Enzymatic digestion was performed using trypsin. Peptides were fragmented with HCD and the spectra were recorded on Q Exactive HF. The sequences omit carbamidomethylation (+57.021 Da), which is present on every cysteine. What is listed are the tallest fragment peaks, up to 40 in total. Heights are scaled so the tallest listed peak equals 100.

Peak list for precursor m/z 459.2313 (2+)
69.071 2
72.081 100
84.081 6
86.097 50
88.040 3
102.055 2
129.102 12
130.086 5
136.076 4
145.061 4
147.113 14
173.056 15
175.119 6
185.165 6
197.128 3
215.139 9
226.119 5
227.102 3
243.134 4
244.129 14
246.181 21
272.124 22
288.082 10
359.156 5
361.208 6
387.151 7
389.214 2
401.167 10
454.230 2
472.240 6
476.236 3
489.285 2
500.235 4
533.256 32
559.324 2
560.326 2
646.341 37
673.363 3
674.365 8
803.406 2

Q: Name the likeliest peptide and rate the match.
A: DGVIGDDVK, 99%

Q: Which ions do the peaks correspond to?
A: 72.081 [imm V] | 84.081 [imm K-NH3] | 86.097 [imm L/I] | 88.040 [a1] | 129.102 [y1-H2O] | 130.086 [y1-NH3] | 145.061 [a2] | 147.113 [y1] | 173.056 [b2] | 244.129 [a3] | 246.181 [y2] | 272.124 [b3] | 288.082 [internal-GDD] | 361.208 [y3] | 387.151 [internal-GDDV] | 401.167 [internal-IGDD] | 476.236 [y4] | 533.256 [y5] | 646.341 [y6]

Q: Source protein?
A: Uncharacterized protein (PBR_1730, D8DW09), residues 386 to 394.

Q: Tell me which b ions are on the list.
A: b2 and b3.

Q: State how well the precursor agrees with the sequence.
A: Computed m/z 459.2324, giving -2.3 ppm error.

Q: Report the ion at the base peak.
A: At m/z 72.081 the ion is imm V, which denotes the immonium ion of valine.